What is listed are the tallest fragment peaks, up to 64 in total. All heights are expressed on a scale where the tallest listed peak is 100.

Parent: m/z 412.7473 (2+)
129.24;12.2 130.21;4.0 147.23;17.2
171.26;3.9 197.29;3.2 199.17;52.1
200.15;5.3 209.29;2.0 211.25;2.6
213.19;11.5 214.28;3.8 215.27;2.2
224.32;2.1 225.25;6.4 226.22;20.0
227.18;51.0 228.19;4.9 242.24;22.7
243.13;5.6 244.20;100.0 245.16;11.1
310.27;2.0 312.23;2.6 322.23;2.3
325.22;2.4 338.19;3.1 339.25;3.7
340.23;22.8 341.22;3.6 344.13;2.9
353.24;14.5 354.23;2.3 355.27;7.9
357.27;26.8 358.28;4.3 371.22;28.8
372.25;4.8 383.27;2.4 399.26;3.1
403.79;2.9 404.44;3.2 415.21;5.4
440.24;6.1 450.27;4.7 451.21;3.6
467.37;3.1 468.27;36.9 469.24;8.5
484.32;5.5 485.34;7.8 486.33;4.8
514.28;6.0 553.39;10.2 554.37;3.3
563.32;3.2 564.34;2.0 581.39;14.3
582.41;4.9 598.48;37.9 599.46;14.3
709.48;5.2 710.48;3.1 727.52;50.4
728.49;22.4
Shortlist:
- PEIQLPK	40%
- EPIQLPK	35%
- anything else	25%
The peaks leave doubt about the order of one residue pair.
Fragment annotation (top candidate): 147.23 is y1, 244.20 is y2, 357.27 is y3, 485.34 is y4, 598.48 is y5, 727.52 is y6, 227.18 is b2, 340.23 is b3, 468.27 is b4, 581.39 is b5, 129.24 is y1-18, 226.22 is y2-18, 339.25 is y3-18, 467.37 is y4-18, 709.48 is y6-18, 322.23 is b3-18, 450.27 is b4-18, 563.32 is b5-18, 199.17 is a2, 312.23 is a3, 553.39 is a5, 358.28 is y3 isotope, 469.24 is b4 isotope, 582.41 is b5 isotope, 599.46 is y5 isotope, 728.49 is y6 isotope

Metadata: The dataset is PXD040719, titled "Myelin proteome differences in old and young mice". The sample comes from Mus musculus. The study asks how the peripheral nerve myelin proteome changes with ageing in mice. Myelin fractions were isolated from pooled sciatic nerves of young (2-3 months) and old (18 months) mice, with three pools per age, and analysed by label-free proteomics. Experimental condition: strain: C57BL/6J; material: sciatic nerve myelin fraction (pooled nerves); extract: myelin isolated by sucrose gradient ultracentrifugation. Protease for the digest: trypsin. The fragmentation method was HCD, and the measurements were made on Orbitrap Fusion Lumos. MS2 resolution: low (0.5 m/z tolerance).